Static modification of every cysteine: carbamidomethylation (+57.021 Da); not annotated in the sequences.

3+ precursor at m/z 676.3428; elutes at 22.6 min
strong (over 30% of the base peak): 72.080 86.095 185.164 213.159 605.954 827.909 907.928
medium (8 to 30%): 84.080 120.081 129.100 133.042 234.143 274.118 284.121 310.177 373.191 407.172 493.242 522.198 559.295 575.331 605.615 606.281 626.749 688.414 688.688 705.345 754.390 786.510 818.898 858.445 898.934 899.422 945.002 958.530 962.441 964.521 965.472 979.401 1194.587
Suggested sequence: VICFVDVSTLTAEDKDSK (0.90)
Modifications: only the fixed ones
Calculated monoisotopic mass: 2025.9929 Da
Precursor error: +6.8 ppm
Protein match: A-kinase anchoring protein 4 (AKAP4, F6Y5Z4)
Residues: 33-50
Protein's organism: Equus caballus
Neutral mass: 2026.007 Da
Ions assigned: 72.08 = V immonium, 84.08 = K-NH3 immonium, 86.10 = L/I immonium, 120.08 = F immonium, 133.04 = C(cam) immonium, 185.16 = a2, 213.16 = b2, 234.14 = y2, 373.19 = b3, 407.17 = int(CFV), 754.39 = y14²⁺, 818.90 = y15-H2O²⁺, 827.91 = y15²⁺, 898.93 = y16-H2O²⁺, 899.42 = y16-NH3²⁺, 907.93 = y16²⁺, 1194.59 = y11

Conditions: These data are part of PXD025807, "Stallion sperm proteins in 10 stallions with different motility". The origin of the sample is Equus caballus. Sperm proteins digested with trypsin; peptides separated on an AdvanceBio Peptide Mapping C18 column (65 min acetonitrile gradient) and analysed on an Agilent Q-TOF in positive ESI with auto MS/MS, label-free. Recorded for this sample: material: spermatozoa; method: reversed-phase UHPLC, positive ESI, Q-TOF, auto MS/MS, label-free. Digestion was done with trypsin. Ions fragmented via CID.